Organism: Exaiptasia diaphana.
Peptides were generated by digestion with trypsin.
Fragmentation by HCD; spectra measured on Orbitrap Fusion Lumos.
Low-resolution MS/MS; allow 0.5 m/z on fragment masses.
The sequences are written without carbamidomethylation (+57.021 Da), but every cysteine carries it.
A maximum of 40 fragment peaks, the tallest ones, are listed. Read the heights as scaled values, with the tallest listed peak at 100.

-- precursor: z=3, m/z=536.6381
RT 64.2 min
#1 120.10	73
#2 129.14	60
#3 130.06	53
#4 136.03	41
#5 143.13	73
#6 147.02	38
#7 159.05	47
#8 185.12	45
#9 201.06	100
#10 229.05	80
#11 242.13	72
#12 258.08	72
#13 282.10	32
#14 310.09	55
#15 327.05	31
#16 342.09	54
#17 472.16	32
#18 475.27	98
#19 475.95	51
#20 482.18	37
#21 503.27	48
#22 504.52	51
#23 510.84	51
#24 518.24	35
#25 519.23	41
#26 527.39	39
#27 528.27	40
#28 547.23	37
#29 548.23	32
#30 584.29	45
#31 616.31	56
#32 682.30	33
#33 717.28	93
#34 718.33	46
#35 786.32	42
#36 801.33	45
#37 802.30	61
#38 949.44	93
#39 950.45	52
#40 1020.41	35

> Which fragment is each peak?
482.18	y4
682.30	y6
949.44	y9
475.27	y9^2+
1020.41	y10
510.84	y10^2+
584.29	y11^2+
229.05	b2
342.09	b3
717.28	b14^2+
327.05	y3-H2O
201.06	a2
950.45	y9 M+1

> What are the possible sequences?
DLLVM(+15.99)APGLTVHAVR [very high]

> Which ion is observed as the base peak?
The annotation at m/z 201.06 is a2, which stands for the first 2 residues (DL), charge 1+, minus CO.